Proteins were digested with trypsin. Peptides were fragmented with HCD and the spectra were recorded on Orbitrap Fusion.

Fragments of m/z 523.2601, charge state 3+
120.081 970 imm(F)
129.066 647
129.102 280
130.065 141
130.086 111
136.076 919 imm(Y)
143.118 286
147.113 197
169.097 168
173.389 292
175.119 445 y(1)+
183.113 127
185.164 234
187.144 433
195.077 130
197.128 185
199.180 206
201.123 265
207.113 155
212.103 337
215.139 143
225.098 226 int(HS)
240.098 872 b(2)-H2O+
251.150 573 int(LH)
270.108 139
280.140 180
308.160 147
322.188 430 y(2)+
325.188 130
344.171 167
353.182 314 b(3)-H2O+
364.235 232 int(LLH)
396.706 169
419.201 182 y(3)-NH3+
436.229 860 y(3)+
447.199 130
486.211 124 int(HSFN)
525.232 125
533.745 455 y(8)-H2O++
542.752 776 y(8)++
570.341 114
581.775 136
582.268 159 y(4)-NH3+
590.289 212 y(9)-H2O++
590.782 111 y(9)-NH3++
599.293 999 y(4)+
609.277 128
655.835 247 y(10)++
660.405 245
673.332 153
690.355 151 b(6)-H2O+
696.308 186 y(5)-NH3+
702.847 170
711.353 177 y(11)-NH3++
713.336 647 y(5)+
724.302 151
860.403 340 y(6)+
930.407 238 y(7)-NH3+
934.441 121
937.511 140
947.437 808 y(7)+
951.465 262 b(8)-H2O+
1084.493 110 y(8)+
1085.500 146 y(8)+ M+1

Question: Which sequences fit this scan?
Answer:
- EQLLHSFNYNFR: very high

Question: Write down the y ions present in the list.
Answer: y1, y2, y3, y4, y5, y6, y7, y8 and y10.

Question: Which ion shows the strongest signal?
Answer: m/z 599.293 is identified as y(4)+, representing the last 4 residues (YNFR), charge 1+.

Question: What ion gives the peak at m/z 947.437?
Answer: The identity of the m/z 947.437 peak is y(7)+: the last 7 residues (SFNYNFR), charge 1+.

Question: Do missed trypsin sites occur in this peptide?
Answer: No site was missed.